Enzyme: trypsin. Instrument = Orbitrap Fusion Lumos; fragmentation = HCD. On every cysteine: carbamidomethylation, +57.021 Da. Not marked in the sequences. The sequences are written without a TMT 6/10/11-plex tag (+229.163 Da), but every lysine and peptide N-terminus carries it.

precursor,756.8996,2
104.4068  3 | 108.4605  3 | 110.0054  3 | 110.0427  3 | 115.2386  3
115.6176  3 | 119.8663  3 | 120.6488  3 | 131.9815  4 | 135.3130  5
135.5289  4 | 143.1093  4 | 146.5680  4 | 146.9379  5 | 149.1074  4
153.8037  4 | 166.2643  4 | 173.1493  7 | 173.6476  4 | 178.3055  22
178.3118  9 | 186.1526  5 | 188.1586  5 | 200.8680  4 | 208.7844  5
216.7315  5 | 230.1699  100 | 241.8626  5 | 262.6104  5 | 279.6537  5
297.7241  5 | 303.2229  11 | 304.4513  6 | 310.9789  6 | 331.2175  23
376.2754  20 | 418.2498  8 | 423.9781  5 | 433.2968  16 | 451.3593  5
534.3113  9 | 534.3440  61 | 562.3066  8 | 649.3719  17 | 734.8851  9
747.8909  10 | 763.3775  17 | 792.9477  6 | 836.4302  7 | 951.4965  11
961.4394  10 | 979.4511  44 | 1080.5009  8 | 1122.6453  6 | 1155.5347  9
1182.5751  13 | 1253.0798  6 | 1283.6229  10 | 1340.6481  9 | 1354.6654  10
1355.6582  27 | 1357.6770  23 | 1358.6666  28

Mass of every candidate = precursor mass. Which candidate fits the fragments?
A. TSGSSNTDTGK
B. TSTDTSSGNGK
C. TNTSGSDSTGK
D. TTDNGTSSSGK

Answer A: TSGSSNTDTGK.

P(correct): 99%
What each peak is: 230.1699 -> cleaved tag | 303.2229 -> a1 | 331.2175 -> b1 | 376.2754 -> y1 | 418.2498 -> b2 | 433.2968 -> y2 | 534.3113 -> a4 | 534.3440 -> y3 | 562.3066 -> b4 | 649.3719 -> y4 | 747.8909 -> prec-H2O++ | 763.3775 -> b6 | 951.4965 -> y7 | 961.4394 -> b8-H2O | 979.4511 -> b8 | 1080.5009 -> b9 | 1182.5751 -> y10